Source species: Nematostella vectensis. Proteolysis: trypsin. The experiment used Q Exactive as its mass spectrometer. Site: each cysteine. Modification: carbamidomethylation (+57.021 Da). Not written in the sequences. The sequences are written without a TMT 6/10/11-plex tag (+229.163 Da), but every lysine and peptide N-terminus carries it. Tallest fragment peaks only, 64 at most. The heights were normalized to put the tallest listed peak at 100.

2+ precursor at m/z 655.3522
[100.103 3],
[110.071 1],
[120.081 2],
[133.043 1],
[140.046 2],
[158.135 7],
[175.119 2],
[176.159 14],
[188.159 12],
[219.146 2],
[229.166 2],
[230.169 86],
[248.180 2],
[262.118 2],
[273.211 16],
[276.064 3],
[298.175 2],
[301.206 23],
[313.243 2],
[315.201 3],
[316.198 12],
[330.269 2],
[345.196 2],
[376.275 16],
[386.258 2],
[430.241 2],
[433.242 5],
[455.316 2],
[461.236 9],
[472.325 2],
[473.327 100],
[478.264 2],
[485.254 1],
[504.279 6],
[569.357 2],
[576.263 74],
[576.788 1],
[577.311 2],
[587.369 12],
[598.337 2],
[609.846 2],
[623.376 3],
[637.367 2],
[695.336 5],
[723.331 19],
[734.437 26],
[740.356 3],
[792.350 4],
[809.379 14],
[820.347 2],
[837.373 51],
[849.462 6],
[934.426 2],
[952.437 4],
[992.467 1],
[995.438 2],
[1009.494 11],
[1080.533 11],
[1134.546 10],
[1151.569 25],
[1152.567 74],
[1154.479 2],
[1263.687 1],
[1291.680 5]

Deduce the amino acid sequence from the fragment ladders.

The uncharged mass of the precursor at m/z 655.3522 (2+) is 1308.690 Da.

y series, read from the C-terminus, starting from water plus a proton (19.018):
y1 376.275: +357.257 = K(+229.16)
y2 473.327: +97.052 = P
y3 587.369: +114.042 = N
y4 734.437: +147.068 = F
y5 849.462: +115.025 = D
y6 1009.494: +160.032 = C(+57.02)
Taking the last y ion from MH+ leaves 300.20 = A with the terminal +229.16

Series: b; read from: N-terminus; start: a proton (1.007):
b1 301.206: +300.199 = A with the terminal +229.16
b2 461.236: +160.030 = C(+57.02)
b3 576.263: +115.027 = D
b4 723.331: +147.068 = F
b5 837.373: +114.042 = N
b6 934.426: +97.053 = P
What is left from the last b ion to MH+ less water: 357.26 = K(+229.16)

So the match is ACDFNPK, and its mass works out to 1308.690 Da.

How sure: almost certain
Annotation:
m/z 120.081: F immonium
m/z 133.043: C(cam) immonium
m/z 230.169: whole tag
m/z 262.118: internal FN
m/z 273.211: a1
m/z 276.064: internal CD
m/z 301.206: b1
m/z 376.275: y1
m/z 433.242: a2
m/z 455.316: y2-H2O
m/z 461.236: b2
m/z 473.327: y2
m/z 569.357: y3-H2O
m/z 576.263: b3
m/z 587.369: y3
m/z 695.336: a4
m/z 723.331: b4
m/z 734.437: y4
m/z 809.379: a5
m/z 820.347: b5-NH3
m/z 837.373: b5
m/z 849.462: y5
m/z 934.426: b6
m/z 992.467: y6-NH3
m/z 1009.494: y6